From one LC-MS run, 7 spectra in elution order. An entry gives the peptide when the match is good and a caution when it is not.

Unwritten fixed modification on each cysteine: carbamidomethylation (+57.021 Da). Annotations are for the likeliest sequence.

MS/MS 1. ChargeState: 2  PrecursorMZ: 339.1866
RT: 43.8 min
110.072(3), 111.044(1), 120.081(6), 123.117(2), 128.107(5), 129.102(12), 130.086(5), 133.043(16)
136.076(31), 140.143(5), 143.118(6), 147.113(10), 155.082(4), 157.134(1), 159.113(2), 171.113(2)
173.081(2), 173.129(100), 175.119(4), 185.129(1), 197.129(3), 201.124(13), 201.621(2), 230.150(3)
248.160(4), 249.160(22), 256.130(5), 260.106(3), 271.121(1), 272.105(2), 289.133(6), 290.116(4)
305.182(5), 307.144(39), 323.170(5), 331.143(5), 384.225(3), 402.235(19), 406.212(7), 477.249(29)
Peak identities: no ion series assigned
First choice: unassigned

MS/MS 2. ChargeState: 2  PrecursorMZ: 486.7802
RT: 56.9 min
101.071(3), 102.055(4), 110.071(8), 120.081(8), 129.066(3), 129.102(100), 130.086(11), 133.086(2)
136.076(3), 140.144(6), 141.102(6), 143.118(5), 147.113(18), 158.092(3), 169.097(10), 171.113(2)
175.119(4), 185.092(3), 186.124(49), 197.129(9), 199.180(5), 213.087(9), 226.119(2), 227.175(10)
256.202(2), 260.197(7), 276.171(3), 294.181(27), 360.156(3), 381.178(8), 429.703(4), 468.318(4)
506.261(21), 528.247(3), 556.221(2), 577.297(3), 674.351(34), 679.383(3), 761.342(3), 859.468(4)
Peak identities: y1 147.11, y2 294.18, y4 506.26, y5 577.30, y6 674.35, y8 859.47, b2 171.11, b7 679.38, y1-H2O 129.10, y1-NH3 130.09, y2-H2O 276.17, a2 143.12, internal PDF 360.16, internal PAPD 381.18, internal PAPDF 528.25, Imm-F 120.08
First choice: IGKPAPDFK
Assignment confidence: 99%
PTMs: none | Precursor error: +1.9 ppm | Protein's organism: Homo sapiens

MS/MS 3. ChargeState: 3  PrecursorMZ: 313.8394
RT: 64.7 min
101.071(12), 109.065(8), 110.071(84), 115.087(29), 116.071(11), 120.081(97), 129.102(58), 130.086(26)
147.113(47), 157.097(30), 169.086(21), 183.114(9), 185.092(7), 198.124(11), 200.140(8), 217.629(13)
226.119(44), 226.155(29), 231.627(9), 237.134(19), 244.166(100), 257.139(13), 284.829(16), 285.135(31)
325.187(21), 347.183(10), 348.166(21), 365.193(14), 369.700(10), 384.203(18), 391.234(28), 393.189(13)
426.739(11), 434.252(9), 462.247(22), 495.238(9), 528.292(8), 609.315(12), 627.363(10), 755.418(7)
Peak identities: y1 147.11, y2 244.17, y3 391.23, y4 528.29, y5 627.36, y6 755.42, y7²⁺ 426.74, y7³⁺ 284.83, b2 185.09, y1-H2O 129.10, y1-NH3 130.09, y2-H2O 226.16, y6-NH3²⁺ 369.70, a2 157.10, internal PQ-CO 198.12, internal PQ 226.12, internal VH 237.13, internal HF-CO 257.14, internal HF 285.14, internal PQV 325.19, internal QVH 365.19, internal VHF 384.20, internal PQVH 462.25, internal PQVHF 609.32, Imm-Q 101.07, Imm-H 110.07, Imm-F 120.08
First choice: SPQVHFPK
Assignment confidence: 99%
PTMs: none | Precursor error: -1.1 ppm | Protein's organism: Homo sapiens

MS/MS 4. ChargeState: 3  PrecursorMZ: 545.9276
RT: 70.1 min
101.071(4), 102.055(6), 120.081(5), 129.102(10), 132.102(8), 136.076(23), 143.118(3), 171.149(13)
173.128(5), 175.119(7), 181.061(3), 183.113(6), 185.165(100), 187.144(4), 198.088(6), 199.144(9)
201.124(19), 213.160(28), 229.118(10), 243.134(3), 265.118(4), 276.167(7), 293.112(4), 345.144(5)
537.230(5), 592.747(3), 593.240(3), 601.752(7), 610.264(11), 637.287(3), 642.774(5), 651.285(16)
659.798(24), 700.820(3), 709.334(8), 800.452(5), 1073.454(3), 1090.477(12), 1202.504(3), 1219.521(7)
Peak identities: no ion series assigned
First choice: none found

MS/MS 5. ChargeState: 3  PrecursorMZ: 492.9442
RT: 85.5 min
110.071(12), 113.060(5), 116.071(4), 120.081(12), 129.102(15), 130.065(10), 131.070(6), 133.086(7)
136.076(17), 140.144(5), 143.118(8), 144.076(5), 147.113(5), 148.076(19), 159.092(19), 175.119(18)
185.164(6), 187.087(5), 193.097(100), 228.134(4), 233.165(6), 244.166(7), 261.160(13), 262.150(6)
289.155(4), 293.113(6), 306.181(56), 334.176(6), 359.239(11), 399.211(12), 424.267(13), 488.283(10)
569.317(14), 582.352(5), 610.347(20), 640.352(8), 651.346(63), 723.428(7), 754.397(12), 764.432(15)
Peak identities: y1 175.12, y2 262.15, y3 399.21, y5 569.32, y6 640.35, y7 754.40, b4 424.27, b5 610.35, b6 723.43, a5 582.35, Imm-H 110.07, Imm-W 159.09
First choice: RPAVWLNAGIHSR
Assignment confidence: 99%
PTMs: none | Precursor error: -0.1 ppm | Protein's organism: Homo sapiens

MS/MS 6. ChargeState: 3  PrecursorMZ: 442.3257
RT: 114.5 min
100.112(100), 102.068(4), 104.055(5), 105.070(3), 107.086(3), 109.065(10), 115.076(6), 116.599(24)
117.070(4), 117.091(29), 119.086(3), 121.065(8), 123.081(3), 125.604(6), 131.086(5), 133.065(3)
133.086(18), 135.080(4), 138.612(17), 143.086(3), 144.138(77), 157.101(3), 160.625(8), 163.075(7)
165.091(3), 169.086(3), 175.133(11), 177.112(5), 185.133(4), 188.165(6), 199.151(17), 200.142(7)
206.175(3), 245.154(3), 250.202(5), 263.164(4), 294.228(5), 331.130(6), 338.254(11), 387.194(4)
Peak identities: no ion series assigned
First choice: none found

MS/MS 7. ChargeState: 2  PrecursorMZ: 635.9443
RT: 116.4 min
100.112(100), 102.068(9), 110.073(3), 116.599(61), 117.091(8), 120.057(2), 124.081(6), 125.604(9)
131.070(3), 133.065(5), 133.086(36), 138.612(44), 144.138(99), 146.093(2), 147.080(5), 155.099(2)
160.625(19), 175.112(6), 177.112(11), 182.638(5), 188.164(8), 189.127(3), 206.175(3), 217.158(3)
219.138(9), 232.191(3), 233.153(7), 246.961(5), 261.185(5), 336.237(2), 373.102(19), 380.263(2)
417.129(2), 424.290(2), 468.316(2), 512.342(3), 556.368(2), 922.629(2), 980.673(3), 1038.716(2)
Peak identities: no ion series assigned
First choice: unidentified

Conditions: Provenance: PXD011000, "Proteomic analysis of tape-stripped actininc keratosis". The sample was taken from Homo sapiens. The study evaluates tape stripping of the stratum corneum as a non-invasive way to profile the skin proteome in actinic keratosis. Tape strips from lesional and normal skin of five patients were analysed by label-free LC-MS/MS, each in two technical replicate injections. Tape-stripped stratum corneum; RapiGest extraction with sonication and heating, TCEP reduction, iodoacetamide alkylation, trypsin digestion, Oasis HLB desalting; label-free LC-MS/MS on Q Exactive. The sample: material: skin stratum corneum (tape strip); clinical group: actinic keratosis lesion. The digest was prepared with trypsin. Run on Q Exactive, fragmented with HCD.